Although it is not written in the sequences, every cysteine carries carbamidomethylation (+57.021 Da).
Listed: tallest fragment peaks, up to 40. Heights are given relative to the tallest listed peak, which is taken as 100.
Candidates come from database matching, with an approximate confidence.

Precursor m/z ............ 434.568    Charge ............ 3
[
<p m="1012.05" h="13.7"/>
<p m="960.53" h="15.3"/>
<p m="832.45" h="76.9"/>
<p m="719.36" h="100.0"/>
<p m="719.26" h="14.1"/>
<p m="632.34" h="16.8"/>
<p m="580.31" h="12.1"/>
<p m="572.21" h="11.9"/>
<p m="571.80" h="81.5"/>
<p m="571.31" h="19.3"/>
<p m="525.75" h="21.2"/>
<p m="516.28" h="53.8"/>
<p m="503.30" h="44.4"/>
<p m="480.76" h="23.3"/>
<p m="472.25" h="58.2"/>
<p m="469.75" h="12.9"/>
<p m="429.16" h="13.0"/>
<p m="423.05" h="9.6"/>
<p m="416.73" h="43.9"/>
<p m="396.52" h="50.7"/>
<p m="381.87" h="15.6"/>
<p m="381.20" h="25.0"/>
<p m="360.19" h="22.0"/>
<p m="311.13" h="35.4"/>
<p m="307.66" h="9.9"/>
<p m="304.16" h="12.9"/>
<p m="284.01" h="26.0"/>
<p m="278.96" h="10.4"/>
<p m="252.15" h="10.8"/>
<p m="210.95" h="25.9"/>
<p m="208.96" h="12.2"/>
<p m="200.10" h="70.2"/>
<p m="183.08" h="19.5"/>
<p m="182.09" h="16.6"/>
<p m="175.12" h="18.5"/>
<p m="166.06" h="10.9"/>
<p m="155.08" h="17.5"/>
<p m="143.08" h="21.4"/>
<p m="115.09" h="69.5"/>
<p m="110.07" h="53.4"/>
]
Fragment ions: 175.12 [y1 +R] | 304.16 [y2 +E] | 503.30 [y4 +AK] | 252.15 [y4++] | 632.34 [y5 +E] | 719.36 [y6 +S] | 360.19 [y6++] | 832.45 [y7 +L] | 416.73 [y7++] | 960.53 [y8 +Q] | 480.76 [y8++] | 516.28 [y9++ +A] | 580.31 [y10++ +Q] | 143.08 [b2 +AA] | 472.25 [y8-NH3++] | 571.31 [y10-H2O++] | 571.80 [y10-NH3++] | 115.09 [a2] | 200.10 [internal AQ]
Match: AAQAQLSEAKER (99%)
Mods: none; Matched intensity: 64%; Bonds covered: 9 of 11; Species: Homo sapiens; Residues whose order the peaks leave open: A9-K10

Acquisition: In terms of species, the sample is from Homo sapiens. Digest: trypsin. Dissociation method: HCD.